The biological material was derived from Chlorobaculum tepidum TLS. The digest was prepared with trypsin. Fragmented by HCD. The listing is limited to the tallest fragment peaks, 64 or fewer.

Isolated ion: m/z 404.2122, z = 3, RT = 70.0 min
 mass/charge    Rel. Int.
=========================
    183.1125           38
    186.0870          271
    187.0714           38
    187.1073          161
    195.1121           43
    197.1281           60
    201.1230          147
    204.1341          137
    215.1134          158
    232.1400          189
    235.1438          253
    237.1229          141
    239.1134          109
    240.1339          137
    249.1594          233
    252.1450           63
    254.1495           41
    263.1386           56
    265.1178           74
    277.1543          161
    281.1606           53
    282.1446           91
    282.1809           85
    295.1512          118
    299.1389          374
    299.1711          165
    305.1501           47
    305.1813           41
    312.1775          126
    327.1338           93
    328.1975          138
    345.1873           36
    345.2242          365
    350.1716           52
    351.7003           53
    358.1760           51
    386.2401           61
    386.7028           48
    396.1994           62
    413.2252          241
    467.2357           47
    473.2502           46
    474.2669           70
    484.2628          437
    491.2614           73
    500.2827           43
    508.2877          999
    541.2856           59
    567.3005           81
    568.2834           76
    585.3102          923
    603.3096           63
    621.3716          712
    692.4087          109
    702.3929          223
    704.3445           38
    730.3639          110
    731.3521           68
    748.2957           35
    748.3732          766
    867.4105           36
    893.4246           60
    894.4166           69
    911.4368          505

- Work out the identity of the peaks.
  183.1125 -> b2-18, 201.1230 -> b2, 282.1809 -> b3-18, 295.1512 -> y2-17, 312.1775 -> y2, 350.1716 -> internal-SVY, 396.1994 -> y3-17, 413.2252 -> y3, 467.2357 -> y4-17, 484.2628 -> y4, 567.3005 -> y5-18, 568.2834 -> y5-17, 585.3102 -> y5, 730.3639 -> y6-18, 731.3521 -> y6-17, 748.3732 -> y6, 893.4246 -> y7-18, 894.4166 -> y7-17, 911.4368 -> y7

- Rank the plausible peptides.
  1) LSVYYTATHR 0.99
Looks chimeric with: NALYLGR, 2+, precursor 403.73. Ions: 186.0870 -> b2, 232.1400 -> y2, 299.1711 -> b3, 345.2242 -> y3, 508.2877 -> y4, 621.3716 -> y5, 692.4087 -> y6